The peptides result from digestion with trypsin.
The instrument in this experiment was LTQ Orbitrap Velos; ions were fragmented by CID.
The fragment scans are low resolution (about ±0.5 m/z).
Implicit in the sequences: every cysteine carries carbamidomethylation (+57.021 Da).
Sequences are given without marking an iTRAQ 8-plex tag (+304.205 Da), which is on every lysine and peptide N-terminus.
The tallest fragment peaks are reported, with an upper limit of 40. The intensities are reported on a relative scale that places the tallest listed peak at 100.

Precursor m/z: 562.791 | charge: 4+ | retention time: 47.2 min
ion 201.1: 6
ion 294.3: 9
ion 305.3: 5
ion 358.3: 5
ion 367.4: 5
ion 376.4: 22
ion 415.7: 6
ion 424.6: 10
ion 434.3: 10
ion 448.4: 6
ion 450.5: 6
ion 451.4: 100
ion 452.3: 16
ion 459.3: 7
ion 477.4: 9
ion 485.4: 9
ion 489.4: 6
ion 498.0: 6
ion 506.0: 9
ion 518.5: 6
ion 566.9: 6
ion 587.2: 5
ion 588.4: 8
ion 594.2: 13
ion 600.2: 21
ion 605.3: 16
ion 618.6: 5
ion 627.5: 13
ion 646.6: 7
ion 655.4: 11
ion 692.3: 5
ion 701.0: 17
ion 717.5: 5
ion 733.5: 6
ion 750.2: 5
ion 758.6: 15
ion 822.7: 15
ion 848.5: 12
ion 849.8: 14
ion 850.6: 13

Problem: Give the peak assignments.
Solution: 451.4 = y1, 506.0 = y6^2, 627.5 = y8^2, 701.0 = y9^2, 758.6 = y10^2, 822.7 = y11^2, 376.4 = b1, 477.4 = b2, 605.3 = b3, 733.5 = b4, 848.5 = b5, 655.4 = b9^2, 849.8 = b12^2, 434.3 = y1-NH3, 459.3 = b2-H2O, 588.4 = b3-NH3, 452.3 = y1 M+1

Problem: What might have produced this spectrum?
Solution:
- ATQQDFENAM(ox)NQVK: 0.99

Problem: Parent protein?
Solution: Enoyl-CoA delta isomerase 2 (Eci2, Q5XIC0, Rattus norvegicus), residues 36 to 49.

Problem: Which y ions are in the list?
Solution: y1, y6, y8, y9, y10 and y11.

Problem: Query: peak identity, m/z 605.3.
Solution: mz=605.3; ion=b3; description=the first 3 residues (ATQ), charge 1+